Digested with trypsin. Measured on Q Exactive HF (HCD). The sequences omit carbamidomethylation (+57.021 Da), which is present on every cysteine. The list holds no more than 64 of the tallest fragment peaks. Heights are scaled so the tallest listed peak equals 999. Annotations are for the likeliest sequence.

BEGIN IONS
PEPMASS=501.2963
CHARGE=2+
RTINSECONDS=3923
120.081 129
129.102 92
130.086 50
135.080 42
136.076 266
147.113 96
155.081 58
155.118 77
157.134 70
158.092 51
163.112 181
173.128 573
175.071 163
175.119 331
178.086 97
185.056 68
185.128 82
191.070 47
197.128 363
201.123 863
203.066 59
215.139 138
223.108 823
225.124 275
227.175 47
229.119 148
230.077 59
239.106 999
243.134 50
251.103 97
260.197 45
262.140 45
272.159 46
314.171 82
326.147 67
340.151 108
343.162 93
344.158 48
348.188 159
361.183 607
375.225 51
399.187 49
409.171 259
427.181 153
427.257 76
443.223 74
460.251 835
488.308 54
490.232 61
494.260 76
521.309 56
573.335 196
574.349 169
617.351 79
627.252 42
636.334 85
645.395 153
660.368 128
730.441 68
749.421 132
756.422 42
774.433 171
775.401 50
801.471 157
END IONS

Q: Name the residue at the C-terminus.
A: Lysine, i.e. K.

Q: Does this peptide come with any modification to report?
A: No, nothing to report.

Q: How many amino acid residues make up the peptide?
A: Residues: 9.

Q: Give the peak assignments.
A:
m/z 129.102: y1-H2O
m/z 130.086: y1-NH3
m/z 147.113: y1
m/z 173.128: a2
m/z 201.123: b2
m/z 262.140: y2
m/z 272.159: b3
m/z 375.225: y3
m/z 488.308: y4
m/z 617.351: y5
m/z 730.441: y6
m/z 801.471: y7

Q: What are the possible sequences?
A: SLAIELLDK
Estimated probability: 99%

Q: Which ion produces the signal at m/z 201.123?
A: m/z 201.123 = b2; the first 2 residues (SL), charge 1+.

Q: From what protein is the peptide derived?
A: Mitogen-activated protein kinase kinase kinase kinase 3 (MAP4K3, Q8IVH8), residues 280 to 288.

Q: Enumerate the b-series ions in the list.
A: b2 and b3.

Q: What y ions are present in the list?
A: y1, y2, y3, y4, y5, y6 and y7.